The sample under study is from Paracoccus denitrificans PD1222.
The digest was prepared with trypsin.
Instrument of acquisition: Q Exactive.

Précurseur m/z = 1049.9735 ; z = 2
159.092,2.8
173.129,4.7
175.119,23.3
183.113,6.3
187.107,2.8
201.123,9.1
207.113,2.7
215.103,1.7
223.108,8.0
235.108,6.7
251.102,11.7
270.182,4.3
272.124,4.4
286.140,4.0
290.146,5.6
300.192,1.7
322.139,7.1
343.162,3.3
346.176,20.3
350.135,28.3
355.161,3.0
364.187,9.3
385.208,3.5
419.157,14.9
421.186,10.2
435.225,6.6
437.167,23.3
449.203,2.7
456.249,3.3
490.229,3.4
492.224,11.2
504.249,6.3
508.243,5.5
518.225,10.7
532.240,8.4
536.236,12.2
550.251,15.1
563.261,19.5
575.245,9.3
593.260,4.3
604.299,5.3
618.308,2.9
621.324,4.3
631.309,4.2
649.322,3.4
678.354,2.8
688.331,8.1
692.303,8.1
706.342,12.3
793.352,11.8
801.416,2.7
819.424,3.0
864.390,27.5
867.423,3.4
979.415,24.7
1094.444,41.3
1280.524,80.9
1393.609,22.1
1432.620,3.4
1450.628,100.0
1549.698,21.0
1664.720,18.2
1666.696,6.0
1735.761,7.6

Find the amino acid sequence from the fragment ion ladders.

The precursor sits at m/z 1049.9735 with charge 2+, so the neutral mass is 2097.932 Da.

We read the y series from the C-terminus, starting from water plus a proton (19.018):
y1 175.119: +156.101 = R
y2 290.146: +115.027 = D
y3 421.186: +131.040 = M
y4 492.224: +71.038 = A
y5 563.261: +71.037 = A
y6 692.303: +129.042 = E
y7 793.352: +101.049 = T
y8 864.390: +71.038 = A
y9 979.415: +115.025 = D
y10 1094.444: +115.029 = D
y11 1280.524: +186.080 = W
y12 1393.609: +113.085 = L/I
y13 1450.628: +57.019 = G
y14 1549.698: +99.070 = V
y15 1664.720: +115.022 = D
y16 1735.761: +71.041 = A
Step from the final y ion to the whole peptide (MH+): 363.18 = an unassigned stretch

b series from the N-terminal end, starting value H+ (1.007):
b2 201.123: +200.116 = a gap consistent with L/I + S, or T + V
b3 364.187: +163.064 = Y
b4 435.225: +71.038 = A
b5 550.251: +115.026 = D
b6 649.322: +99.071 = V
b7 706.342: +57.020 = G
b8 819.424: +113.082 = L/I

Reading, N- to C-terminus: [200.116]YADVGLWDDATEAAMDR (unresolved stretches are given as masses). I and L are not distinguished.

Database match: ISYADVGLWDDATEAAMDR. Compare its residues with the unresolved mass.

IS weighs 200.116, for the gap of 200.116.
Total: 2097.931 Da calculated, 2097.932 Da from the precursor.

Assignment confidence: 99%
Assignments: y13 1450.628, y11 1280.524, y10 1094.444, internal YAD 350.135, y8 864.390, y9 979.415, internal SYAD 437.167, y1 175.119, y12 1393.609, y14 1549.698, b3-H2O 346.176, y5 563.261, y15 1664.720, b5 550.251, b7 706.342, y7 793.352, internal SY 251.102, y4 492.224, y3 421.186, b3 364.187, b2 201.123, b5-H2O 532.240, y6 692.303, b7-H2O 688.331, internal SY-CO 223.108, y16 1735.761, internal SYA 322.139, internal YA 235.108, b4 435.225, b2-H2O 183.113, y2 290.146, a2 173.129, internal DVG 272.124, internal VGL 270.182, a6 621.324, b6-H2O 631.309, internal ADV 286.140, internal DVGL 385.208, b6 649.322, y13-H2O 1432.620, internal ADVG 343.162, b8 819.424, imm. W 159.092, internal DV-CO 187.107, internal YA-CO 207.113, b8-H2O 801.416, internal YADV 449.203, internal DV 215.103